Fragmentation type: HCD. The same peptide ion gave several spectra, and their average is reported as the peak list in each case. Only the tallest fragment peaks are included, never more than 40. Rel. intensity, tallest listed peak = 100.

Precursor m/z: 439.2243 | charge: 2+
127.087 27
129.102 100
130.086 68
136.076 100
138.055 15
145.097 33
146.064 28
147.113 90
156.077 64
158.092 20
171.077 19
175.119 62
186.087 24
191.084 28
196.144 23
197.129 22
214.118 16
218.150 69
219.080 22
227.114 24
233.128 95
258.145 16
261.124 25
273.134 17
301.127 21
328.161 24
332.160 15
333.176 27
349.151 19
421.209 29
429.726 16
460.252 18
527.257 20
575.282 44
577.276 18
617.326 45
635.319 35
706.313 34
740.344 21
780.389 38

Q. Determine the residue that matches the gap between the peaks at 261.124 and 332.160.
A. The residue matching the gap of 71.036 is alanine (A), residue mass 71.037.

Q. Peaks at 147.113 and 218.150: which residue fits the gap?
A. Difference 71.037, in line with alanine (A) (residue mass 71.037).

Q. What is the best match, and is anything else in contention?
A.
#1 PYANVDAK, probability 99%

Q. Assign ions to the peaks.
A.
- y1, 147.113
- y2, 218.150
- y3, 333.176
- y6, 617.326
- y7, 780.389
- b2, 261.124
- b3, 332.160
- y1-H2O, 129.102
- y1-NH3, 130.086
- b5-H2O, 527.257
- a2, 233.128
- AN-CO internal, 158.092
- AN internal, 186.087
- NV internal, 214.118
- YAN internal, 349.151
- imm(Y), 136.076